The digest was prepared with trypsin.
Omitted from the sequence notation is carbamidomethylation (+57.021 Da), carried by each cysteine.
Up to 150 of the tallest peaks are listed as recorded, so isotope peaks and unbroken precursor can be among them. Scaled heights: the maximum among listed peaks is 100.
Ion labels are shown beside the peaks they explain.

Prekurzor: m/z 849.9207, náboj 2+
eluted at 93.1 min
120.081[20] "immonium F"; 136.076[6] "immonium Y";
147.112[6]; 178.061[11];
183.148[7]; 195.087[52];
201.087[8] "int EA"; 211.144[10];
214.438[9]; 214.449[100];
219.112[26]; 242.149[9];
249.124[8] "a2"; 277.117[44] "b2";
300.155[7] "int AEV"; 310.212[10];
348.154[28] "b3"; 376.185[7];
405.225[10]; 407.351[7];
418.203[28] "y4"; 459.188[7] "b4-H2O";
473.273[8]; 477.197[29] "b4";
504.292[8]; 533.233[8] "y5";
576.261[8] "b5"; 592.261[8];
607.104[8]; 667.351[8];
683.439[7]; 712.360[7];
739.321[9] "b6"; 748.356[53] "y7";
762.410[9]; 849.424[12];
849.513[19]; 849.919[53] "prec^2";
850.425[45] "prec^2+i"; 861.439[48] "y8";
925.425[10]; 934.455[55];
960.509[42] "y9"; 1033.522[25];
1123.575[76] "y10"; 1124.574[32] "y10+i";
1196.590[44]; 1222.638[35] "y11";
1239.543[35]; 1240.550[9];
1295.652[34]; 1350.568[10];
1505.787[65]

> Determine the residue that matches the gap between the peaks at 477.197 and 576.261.
The spacing of 99.064 matches valine (V), whose residue mass is 99.068.

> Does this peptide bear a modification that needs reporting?
None.

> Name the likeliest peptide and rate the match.
1. FEAEVYVLSKDEGGR - 99%
Probable co-eluting peptide: GHPLVYVGDVVGTGSSR/2 at m/z 850.44, with b2 195.087, b4 405.225, b5 504.292, b6 667.351, y8 762.410, y10 934.455, y11 1033.522, y12 1196.590, y13 1295.652, y15 1505.787